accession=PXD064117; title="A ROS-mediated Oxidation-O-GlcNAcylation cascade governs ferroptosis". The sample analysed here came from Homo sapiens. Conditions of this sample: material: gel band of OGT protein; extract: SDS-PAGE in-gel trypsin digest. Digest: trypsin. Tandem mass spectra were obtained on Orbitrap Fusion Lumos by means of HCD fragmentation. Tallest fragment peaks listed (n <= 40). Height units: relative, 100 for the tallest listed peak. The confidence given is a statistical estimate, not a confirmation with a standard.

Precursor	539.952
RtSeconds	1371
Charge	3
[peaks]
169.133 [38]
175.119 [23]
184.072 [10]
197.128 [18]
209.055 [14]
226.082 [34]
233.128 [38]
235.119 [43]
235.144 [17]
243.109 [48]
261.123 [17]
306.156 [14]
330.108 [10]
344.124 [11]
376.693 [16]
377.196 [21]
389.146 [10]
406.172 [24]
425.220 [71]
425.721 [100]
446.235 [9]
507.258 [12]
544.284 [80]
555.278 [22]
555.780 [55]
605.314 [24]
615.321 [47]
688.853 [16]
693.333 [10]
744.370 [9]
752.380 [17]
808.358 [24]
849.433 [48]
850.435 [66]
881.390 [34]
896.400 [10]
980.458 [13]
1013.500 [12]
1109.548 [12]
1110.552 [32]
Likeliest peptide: LQEALM[Oxidation]HYKEAIR
Conf.: tentative, 60%
Fragment matches: 175.119 is y1, 615.321 is y10-H2O^2+, 688.853 is y11^2+, 744.370 is y12-NH3^2+